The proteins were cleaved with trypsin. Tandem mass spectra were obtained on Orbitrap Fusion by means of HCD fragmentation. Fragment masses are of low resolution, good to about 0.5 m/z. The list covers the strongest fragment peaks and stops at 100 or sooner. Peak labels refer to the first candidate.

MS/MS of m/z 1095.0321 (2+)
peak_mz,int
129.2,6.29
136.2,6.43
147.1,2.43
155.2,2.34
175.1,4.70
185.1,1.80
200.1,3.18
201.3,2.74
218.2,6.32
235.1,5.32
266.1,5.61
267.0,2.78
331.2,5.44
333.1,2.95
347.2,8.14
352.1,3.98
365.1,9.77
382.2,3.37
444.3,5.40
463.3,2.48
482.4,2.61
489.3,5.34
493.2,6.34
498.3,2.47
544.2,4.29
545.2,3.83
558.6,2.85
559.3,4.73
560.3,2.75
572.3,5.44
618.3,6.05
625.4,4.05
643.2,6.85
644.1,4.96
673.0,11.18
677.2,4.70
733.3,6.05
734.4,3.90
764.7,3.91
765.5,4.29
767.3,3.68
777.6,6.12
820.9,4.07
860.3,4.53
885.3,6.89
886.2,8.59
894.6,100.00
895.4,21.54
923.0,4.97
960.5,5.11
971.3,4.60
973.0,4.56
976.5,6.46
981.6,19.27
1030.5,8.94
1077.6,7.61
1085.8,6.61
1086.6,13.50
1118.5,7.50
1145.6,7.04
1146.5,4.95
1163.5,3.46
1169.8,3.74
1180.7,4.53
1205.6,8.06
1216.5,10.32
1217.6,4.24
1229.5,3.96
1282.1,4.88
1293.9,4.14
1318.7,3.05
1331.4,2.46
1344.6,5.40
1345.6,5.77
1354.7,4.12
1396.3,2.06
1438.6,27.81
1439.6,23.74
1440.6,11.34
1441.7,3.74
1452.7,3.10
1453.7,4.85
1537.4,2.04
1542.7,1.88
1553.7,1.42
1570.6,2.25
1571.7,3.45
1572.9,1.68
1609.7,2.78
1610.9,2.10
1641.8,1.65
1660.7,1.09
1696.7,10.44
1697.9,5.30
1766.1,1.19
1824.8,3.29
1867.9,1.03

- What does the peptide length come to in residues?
  Residues: 21.

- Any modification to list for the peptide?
  No, none to report.

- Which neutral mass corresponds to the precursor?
  It is 2188.050 Da, since (m/z − 1.00728) × 2 gives that value.

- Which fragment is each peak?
  200.1	a2
333.1	y3
347.2	b3-H2O
365.1	b3
489.3	y5
493.2	b4
618.3	y6
733.3	y7
767.3	b7-NH3
960.5	y9
981.6	y19++
1118.5	y11
1205.6	y12
1229.5	b12
1318.7	y13
1438.6	b14-H2O
1439.6	b14-H2O 13C
1553.7	b15-H2O
1571.7	b15
1572.9	b15 13C
1609.7	y16
1610.9	y16 13C
1696.7	y17
1697.9	y17 13C
1824.8	y18

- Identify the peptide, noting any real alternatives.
  NLHQSGFSLSGTQVDEGVRSA
Reliability: 99%

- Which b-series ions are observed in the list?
  b3, b4, b12 and b15.

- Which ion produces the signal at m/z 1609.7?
  The ion y16 accounts for m/z 1609.7: the last 16 residues (GFSLSGTQVDEGVRSA), charge 1+.

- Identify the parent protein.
  Dihydropyrimidinase-related protein 3 (Dpysl3, Q62188), residues 532 to 552.

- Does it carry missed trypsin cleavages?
  After R19; 1 in total.